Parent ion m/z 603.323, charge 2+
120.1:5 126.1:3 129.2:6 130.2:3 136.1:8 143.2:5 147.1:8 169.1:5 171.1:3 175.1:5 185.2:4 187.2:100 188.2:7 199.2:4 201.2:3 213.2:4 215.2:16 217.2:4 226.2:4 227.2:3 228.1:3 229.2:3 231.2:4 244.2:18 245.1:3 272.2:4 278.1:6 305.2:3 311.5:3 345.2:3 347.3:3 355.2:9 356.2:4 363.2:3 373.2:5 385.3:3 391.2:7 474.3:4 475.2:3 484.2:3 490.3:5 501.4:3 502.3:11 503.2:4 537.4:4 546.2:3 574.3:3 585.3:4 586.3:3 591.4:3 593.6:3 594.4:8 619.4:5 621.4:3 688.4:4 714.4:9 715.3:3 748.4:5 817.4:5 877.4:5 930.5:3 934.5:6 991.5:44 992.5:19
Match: TLGGYLVEEPK
Conf.: firm, 99%
Backbone bonds with an ion: 7 of 10
Source protein: Netrin receptor UNC5B (Unc5b, Q8K1S3)
Observed mass: 1204.631 Da
Residues the ladder does not order: T1-L2, L6-V7, E9-P10
Annotated peaks:
147.1  y1 +K
373.2  y3 +EP
502.3  y4 +E
714.4  y6 +LV
877.4  y7 +Y
991.5  y9 +GG
215.2  b2 +TL
272.2  b3 +G
129.2  y1-18
226.2  y2-18
355.2  y3-18
187.2  a2
244.2  y2 or a3
594.4  precursor-18^2+
136.1  immonium Y
503.2  y4 isotope
715.3  y6 isotope
992.5  y9 isotope

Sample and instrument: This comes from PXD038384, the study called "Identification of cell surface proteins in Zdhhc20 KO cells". The specimen is from Mus musculus. Recorded for this sample: material: pancreatic cancer cells; genotype: wild type (parental); extract: cell surface biotinylation enrichment. Digestion enzyme: trypsin. Tandem mass spectra were obtained on Orbitrap Fusion Lumos by means of HCD fragmentation. Expect fragment mass errors of up to 0.5 m/z.